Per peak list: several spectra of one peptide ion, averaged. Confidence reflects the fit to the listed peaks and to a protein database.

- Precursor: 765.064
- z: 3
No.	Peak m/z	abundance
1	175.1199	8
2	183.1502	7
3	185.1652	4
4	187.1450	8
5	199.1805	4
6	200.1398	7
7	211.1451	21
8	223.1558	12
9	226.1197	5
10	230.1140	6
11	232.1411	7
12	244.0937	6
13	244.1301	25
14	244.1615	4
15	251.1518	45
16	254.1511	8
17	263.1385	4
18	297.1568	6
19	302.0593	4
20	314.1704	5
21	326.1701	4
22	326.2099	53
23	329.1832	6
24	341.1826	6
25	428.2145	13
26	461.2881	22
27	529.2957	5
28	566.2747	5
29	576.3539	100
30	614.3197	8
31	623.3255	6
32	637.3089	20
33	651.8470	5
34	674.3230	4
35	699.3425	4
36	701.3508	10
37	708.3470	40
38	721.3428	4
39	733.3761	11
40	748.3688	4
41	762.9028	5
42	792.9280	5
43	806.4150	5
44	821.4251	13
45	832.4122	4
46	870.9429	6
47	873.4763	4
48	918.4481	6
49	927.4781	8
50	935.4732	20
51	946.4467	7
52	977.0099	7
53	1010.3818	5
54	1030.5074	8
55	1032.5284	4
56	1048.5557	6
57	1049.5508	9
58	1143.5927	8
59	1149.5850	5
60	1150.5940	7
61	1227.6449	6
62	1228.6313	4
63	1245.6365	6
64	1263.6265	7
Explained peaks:
| m/z | ion |
|---|---|
| 175.12 | y1 |
| 232.14 | y2 |
| 566.27 | y5 |
| 637.31 | y6 |
| 708.35 | y7 |
| 821.43 | y8 |
| 935.47 | y9 |
| 1048.56 | y10 |
| 1149.59 | y11 |
| 832.41 | y17²⁺ |
| 529.30 | b5 |
| 1245.64 | b13 |
| 623.33 | b13²⁺ |
| 918.45 | y9-NH3 |
| 651.85 | y13-NH3²⁺ |
| 1030.51 | y21-H2O²⁺ |
| 428.21 | b9-H2O²⁺ |
| 1227.64 | b13-H2O |
| 1228.63 | b13-NH3 |
| 614.32 | b13-H2O²⁺ |
| 230.11 | int. TAG |
| 244.09 | int. AGN[Deamidated] |
| 314.17 | int. EAL |
| 329.18 | int. TLN |
Candidate: KSEALTAGN[Deamidated]TGLTLNIAANYGGR (99%)
Modifications: deamidation on N9; Calculated mass: 2292.1710 Da; Share of listed intensity explained: 32%; Cleavages seen: 11 of 22; Source protein: Ditrans,polycis-undecaprenyl-diphosphate synthase ((2E,6E)-farnesyl-diphosphate specific) (ispU, P60472); Residues: 126-148; Taxon: Escherichia coli; Order not shown by the fragments: K1-L5, A7-L12, N19-G21

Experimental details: This one is from Escherichia coli. Note that fragmentation was by HCD.